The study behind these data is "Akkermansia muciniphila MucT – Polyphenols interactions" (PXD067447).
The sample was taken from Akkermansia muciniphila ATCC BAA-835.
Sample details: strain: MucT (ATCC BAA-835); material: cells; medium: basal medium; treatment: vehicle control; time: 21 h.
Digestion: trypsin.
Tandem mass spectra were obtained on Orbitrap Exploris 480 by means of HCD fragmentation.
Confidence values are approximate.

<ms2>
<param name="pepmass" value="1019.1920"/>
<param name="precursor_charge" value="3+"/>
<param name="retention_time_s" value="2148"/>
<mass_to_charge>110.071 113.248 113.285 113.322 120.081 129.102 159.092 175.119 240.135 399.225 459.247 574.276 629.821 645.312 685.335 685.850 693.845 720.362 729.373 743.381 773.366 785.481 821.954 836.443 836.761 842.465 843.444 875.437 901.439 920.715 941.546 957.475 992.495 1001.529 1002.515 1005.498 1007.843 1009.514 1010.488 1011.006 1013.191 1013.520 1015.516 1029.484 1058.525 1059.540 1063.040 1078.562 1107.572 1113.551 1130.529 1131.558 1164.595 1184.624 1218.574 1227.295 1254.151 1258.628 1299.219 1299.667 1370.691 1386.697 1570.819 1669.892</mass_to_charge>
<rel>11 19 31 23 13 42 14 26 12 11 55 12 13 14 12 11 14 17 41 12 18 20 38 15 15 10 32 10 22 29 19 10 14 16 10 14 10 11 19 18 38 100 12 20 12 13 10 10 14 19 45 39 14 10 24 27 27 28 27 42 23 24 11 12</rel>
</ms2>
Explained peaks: 175.119 y1 +R | 459.247 y3 +HF | 574.276 y4 +D | 645.312 y5 +A | 773.366 y6 +Q | 901.439 y7 +Q | 1029.484 y8 +Q | 1130.529 y9 +T | 1258.628 y10 +K | 629.821 y10++ | 1386.697 y11 +Q | 693.845 y11++ | 743.381 y12++ +V | 843.444 y14++ +SL | 842.465 b8 | 941.546 b9 +V | 1184.624 b11 +NE | 1370.691 b13 +AD | 685.850 b13++ | 729.373 b14++ +S | 1570.819 b15 +L | 1669.892 b16 +V | 685.335 y11-NH3++ | 992.495 y17-NH3++ | 240.135 b3-H2O | 720.362 b14-H2O++ | 1013.191 precursor-H2O+++ | 1013.520 precursor-NH3+++ | 110.071 H immonium | 120.081 F immonium
Putative peptide: VASSRLDIVNEADSLVQKTQQQADHFR, probability 0.98
Modifications: none
Chemical formula: C129H211N41O45
Calculated mass: 3054.5483 Da
Precursor error: +1.9 ppm
Matched intensity: 51%
Backbone bonds with an ion: 16 of 26
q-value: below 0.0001
From protein: Uncharacterized protein (Amuc_0164, B2ULW4)
Position in protein: 3-29
Species: Akkermansia muciniphila
Neutral mass: 3054.554 Da
Stretches of unproven order: V1-I8, N10-E11, A12-D13, H25-F26